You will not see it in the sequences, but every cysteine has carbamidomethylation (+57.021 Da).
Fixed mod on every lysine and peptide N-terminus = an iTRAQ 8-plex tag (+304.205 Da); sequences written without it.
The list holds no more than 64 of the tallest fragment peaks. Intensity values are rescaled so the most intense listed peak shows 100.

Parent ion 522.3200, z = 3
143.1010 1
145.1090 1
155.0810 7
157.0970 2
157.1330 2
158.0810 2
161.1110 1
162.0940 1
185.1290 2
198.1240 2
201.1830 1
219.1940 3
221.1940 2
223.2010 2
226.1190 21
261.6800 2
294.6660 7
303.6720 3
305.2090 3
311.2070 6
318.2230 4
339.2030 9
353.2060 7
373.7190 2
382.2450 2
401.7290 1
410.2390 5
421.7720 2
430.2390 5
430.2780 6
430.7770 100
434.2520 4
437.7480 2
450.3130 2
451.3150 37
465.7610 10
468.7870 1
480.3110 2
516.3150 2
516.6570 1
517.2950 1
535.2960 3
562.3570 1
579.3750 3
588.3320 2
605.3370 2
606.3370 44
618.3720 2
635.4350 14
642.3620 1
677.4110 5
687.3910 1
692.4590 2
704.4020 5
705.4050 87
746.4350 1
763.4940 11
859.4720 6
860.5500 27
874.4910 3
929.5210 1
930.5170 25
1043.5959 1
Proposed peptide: ETAVPGALAK (near certain, 99%)
Formula: C56[13C]14H121N17[15N]2O20
Precursor mass error: -4.1 ppm
Share of listed intensity explained: 82%
Cleavages seen: 9 of 9
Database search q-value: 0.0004
Protein match: Cysteine synthase (PTTT1_LOCUS454, A0A8J9SCQ1)
Residues: 128-137
Organism: Phaeodactylum tricornutum
Neutral mass: 1563.938 Da
Order not fixed by the main ion series: none
Peak labels:
155.0810 int. PG
157.1330 int. AL-CO
185.1290 int. AL
226.1190 int. PGA
261.6800 y2++
305.2090 whole tag
318.2230 y3++
339.2030 int. PGAL
382.2450 y5++
410.2390 int. PGALA
430.7770 y6++
434.2520 b1
451.3150 y1
480.3110 y7++
516.3150 p-H2O+++
517.2950 b2-H2O
535.2960 b2
588.3320 b3-H2O
606.3370 b3
635.4350 y3
677.4110 a4
687.3910 b4-H2O
705.4050 b4
763.4940 y5
859.4720 b6
860.5500 y6
930.5170 b7
1043.5959 b8

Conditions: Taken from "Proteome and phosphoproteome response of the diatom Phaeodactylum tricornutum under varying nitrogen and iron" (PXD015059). Source organism: Phaeodactylum tricornutum. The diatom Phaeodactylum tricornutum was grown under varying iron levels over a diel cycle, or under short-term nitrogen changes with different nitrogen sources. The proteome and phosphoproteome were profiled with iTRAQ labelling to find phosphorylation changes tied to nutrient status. Sample details: material: cells. Protease used: trypsin. MS used: LTQ Orbitrap Velos.